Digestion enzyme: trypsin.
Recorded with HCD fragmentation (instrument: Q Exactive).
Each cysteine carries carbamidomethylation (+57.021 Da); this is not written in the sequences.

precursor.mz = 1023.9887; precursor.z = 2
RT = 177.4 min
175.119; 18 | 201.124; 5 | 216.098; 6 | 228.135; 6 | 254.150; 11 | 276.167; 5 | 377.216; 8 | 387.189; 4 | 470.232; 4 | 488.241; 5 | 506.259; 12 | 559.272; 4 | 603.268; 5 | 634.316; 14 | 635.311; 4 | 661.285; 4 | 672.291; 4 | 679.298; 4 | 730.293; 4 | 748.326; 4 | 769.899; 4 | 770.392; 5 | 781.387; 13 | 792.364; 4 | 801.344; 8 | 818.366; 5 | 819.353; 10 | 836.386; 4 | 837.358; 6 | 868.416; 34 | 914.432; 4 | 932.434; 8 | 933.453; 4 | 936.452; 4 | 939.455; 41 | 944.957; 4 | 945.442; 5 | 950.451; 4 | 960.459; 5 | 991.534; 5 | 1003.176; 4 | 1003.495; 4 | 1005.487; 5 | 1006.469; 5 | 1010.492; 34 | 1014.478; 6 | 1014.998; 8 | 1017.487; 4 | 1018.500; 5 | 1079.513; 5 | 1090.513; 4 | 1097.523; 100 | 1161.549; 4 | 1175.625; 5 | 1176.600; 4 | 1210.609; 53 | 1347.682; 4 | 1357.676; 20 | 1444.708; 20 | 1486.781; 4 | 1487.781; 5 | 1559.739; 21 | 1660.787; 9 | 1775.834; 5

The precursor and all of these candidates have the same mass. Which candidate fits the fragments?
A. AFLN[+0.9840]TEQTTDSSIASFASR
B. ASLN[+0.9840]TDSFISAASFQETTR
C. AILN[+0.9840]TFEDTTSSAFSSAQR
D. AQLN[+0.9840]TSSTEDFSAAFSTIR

B
The b and y ions that match come to 1 for A, 21 for B, 2 for C and 1 for D.

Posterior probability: 99%
What each peak is: 1097.523 -> y10, 1210.609 -> y11, 939.455 -> y8, 1010.492 -> y9, 868.416 -> y7, 1559.739 -> y14, 1357.676 -> y12, 1444.708 -> y13, 175.119 -> y1, 634.316 -> y5, 781.387 -> y6, 506.259 -> y4, 254.150 -> b3-H2O, 819.353 -> b8-H2O, 1660.787 -> y15, 377.216 -> y3, 932.434 -> b9-H2O, 837.358 -> b8, 603.268 -> b6, 488.241 -> b5, 1079.513 -> y10-H2O, 276.167 -> y2, 201.124 -> internal SL, 950.451 -> b9, 1090.513 -> b11-H2O, 1161.549 -> b12-H2O, 672.291 -> b7-H2O, 387.189 -> b4, 944.957 -> y17²⁺, 470.232 -> b5-H2O